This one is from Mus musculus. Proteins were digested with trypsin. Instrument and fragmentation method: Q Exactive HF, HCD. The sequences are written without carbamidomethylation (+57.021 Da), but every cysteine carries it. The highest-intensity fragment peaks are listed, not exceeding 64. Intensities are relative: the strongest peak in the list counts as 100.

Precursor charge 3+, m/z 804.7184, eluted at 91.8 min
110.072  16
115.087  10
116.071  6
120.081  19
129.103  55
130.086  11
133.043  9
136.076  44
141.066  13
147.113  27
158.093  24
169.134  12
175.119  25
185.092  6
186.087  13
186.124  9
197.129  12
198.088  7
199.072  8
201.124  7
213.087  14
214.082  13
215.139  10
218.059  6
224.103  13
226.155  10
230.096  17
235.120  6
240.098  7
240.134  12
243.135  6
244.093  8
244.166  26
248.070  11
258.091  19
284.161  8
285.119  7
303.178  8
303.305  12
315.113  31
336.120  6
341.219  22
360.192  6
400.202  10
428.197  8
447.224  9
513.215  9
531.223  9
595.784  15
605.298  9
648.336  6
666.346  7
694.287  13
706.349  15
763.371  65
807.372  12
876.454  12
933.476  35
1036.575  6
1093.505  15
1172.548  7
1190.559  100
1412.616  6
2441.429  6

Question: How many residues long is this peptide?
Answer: Residues: 23.

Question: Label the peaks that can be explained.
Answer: y1 +R at 175.119, y2 +Q at 303.178, y5 +NTS at 605.298, y6 +T at 706.349, y7 +G at 763.371, y8 +I at 876.454, y9 +G at 933.476, y10 +C at 1093.505, y11 +P at 1190.559, y11++ at 595.784, b2 +SC at 248.070, b5 +SPV at 531.223, b6 +Y at 694.287, b7 +L at 807.372, y1-NH3 at 158.093, y11-H2O at 1172.548, b5-H2O at 513.215, internal-PV-CO at 169.134, internal-SP at 185.092, internal-PV at 197.129, internal-LS at 201.124, internal-CG at 218.059, internal-PC-CO at 230.096, internal-PC at 258.091, internal-SPV at 284.161, internal-PCG at 315.113, internal-PVY at 360.192, internal-IPCG at 428.197, internal-SPVY at 447.224, immonium C(cam) at 133.043, immonium Y at 136.076

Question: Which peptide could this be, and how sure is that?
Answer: SCSPVYLSGSAIPCGIGTNTSQR - 0.99

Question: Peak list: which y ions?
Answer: y1, y2, y5, y6, y7, y8, y9, y10 and y11.